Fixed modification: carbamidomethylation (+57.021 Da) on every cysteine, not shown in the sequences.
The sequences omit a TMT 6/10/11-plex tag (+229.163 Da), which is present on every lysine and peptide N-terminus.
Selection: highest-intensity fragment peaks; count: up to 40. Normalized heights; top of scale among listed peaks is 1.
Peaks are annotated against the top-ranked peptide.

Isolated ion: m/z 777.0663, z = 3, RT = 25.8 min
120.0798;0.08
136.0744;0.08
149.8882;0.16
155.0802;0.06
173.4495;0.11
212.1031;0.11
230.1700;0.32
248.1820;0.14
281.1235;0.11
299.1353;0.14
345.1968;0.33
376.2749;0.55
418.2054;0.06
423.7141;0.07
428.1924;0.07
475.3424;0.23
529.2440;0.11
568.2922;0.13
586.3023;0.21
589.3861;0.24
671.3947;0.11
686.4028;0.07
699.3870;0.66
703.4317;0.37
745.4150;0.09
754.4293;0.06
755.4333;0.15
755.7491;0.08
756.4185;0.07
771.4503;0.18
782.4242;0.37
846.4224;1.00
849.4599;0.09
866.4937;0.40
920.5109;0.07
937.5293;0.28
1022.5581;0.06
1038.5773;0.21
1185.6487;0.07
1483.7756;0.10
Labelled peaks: 120.0798: F immonium, 136.0744: Y immonium, 155.0802: GP internal, 212.1031: PGG internal, 230.1700: intact tag, 299.1353: PGGS internal, 345.1968: b1, 376.2749: y1, 475.3424: y2, 568.2922: b4-H2O, 586.3023: b4, 589.3861: y3, 671.3947: a5, 686.4028: y4-NH3, 699.3870: b5, 703.4317: y4, 782.4242: b6-CH4SO, 846.4224: b6, 849.4599: y5-NH3, 866.4937: y5, 920.5109: y6-NH3, 937.5293: y6, 1038.5773: y7, 1185.6487: y8, 1483.7756: y12
Suggested sequence: N(+0.98)GPSLM(+15.99)PGGSFTAYNNVK - 99%
Elemental formula: C97[13C]8H163N23[15N]2O32S
Calculated monoisotopic mass: 2328.1826 Da
Explained intensity: 80%
Precursor neutral mass: 2328.177 Da

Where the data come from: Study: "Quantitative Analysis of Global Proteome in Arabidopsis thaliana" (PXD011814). Taxon: Arabidopsis thaliana. The digest was prepared with trypsin. Measured on Q Exactive (HCD).